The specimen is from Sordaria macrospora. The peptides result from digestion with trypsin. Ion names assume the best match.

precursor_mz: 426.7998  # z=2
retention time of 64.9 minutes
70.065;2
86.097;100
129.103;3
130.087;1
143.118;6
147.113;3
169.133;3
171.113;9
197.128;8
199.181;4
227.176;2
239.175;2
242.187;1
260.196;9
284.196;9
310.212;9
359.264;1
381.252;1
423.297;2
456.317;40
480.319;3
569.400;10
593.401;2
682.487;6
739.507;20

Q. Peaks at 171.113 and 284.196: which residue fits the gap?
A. Gap: 113.083 | Match: leucine or isoleucine (L/I) | Residue mass: 113.084

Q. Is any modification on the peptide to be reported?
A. Nope.

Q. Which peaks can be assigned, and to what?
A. Imm-P (70.065), Imm-L/I (86.097), y1-H2O (129.103), y1-NH3 (130.087), a2 (143.118), y1 (147.113), PV-CO internal (169.133), b2 (171.113), PV internal (197.128), LL-CO internal (199.181), LL internal (227.176), y2-H2O (242.187), y2 (260.196), b3 (284.196), LPV internal (310.212), y3 (359.264), GLLP internal (381.252), LLPV internal (423.297), y4 (456.317), y5 (569.400), b6 (593.401), y6 (682.487), y7 (739.507)

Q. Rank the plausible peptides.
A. LGLLPVLK (99%)

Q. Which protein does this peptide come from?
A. Adhesin domain-containing protein (SMACR_02321, A0A8S8ZZW6), residues 672 to 679.

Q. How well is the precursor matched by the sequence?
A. The expected m/z is 426.7995, making the error +0.7 ppm.